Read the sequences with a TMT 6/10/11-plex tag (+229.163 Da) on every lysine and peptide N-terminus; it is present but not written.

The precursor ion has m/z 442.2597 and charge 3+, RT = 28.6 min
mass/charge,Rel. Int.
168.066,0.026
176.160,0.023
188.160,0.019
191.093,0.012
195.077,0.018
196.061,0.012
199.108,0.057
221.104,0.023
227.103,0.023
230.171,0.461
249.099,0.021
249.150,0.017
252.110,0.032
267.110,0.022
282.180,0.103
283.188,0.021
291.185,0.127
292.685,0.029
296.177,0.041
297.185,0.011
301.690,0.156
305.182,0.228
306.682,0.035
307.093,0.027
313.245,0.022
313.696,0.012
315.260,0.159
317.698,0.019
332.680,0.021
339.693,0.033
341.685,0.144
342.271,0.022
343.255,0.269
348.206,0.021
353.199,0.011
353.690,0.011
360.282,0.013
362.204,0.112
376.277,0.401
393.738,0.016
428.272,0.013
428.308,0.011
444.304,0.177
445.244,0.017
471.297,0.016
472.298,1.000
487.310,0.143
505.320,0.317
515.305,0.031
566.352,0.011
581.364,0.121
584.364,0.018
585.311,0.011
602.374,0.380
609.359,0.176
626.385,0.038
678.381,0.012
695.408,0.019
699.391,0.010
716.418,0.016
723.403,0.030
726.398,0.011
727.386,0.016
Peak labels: y1 at 376.277; y2 at 505.320; y3 at 602.374; y3++ at 301.690; y4 at 716.418; b1 at 343.255; b2 at 472.298; b3 at 609.359; b3++ at 305.182; b4 at 723.403; b4++ at 362.204; y2-H2O at 487.310; y3-H2O at 584.364; y3-H2O++ at 292.685; y4-NH3 at 699.391; b3-H2O++ at 296.177; b4-H2O++ at 353.199; b4-NH3++ at 353.690; a1 at 315.260; a2 at 444.304; a3 at 581.364; a4 at 695.408; internal-PE-CO at 199.108; internal-PE at 227.103; internal-EH-H2O at 249.099; internal-HN at 252.110; internal-EH at 267.110; whole tag at 230.171
Likeliest peptide: IEHNPEK
Confidence in the match: 99%
Competing matches: none found
Mods: only the fixed ones
Monoisotopic mass: 1323.7552 Da
Error: +1.5 ppm
Bond coverage: 6 of 6
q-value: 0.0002
Observed mass: 1323.757 Da
Residues whose order the peaks leave open: none

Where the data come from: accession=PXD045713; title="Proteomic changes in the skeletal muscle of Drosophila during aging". Organism of origin: Drosophila melanogaster. Experimental condition: run type: fraction series; strain: w1118; material: thorax (skeletal muscle), male; mixed conditions: age 1 week and 8 weeks; fraction: 10. Digestion protease: trypsin. The spectra come from Orbitrap Fusion, and fragmentation was by HCD.